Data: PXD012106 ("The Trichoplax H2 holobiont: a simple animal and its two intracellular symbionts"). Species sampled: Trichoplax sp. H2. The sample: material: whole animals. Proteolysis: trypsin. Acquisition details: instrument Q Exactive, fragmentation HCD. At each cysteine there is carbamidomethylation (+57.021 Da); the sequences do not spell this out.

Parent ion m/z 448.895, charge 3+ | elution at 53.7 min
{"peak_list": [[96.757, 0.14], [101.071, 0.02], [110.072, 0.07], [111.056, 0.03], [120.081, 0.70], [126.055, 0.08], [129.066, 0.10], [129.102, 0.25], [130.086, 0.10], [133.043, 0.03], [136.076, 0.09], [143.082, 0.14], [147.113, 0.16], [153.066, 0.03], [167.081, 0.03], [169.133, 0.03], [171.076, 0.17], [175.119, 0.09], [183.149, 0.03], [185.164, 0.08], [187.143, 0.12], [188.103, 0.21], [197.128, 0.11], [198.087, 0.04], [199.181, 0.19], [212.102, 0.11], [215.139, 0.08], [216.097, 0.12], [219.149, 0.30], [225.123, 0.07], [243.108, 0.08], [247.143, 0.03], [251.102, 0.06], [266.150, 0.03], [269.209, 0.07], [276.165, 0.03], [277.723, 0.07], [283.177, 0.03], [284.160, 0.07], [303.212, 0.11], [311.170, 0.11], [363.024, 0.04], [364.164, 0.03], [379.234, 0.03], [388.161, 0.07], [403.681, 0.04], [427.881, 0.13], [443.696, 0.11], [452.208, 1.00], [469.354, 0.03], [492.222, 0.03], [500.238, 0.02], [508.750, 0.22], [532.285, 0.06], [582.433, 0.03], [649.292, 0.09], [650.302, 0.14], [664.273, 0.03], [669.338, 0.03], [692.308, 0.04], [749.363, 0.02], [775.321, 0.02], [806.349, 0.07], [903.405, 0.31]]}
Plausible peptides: {"NTIIPNCNDRK": "99%"}
Monoisotopic mass: 1343.6616 Da
Bonds covered: 8 of 10
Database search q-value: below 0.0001
Protein match: Expressed protein (TRIADDRAFT_64322, B3SA61)
Residues whose order the peaks leave open: N1-T2, N8-D9
Fragment ions: y1-H2O = 129.102, y1-NH3 = 130.086, imm C(cam) = 133.043, y1 = 147.113, a2 = 188.103, b2-H2O = 198.087, b2 = 216.097, y2 = 303.212, b3-H2O = 311.170, y6(2+) = 403.681, y7-NH3(2+) = 443.696, y7(2+) = 452.208, y8-NH3(2+) = 500.238, y8(2+) = 508.750, y4 = 532.285, y5 = 692.308, y6 = 806.349, y7 = 903.405
Probable co-eluting peptide: KKLVIVGDGACGK, 3+, precursor 448.93. Ions: y3 = 364.164, y5 = 492.222, b5 = 582.433, y7 = 664.273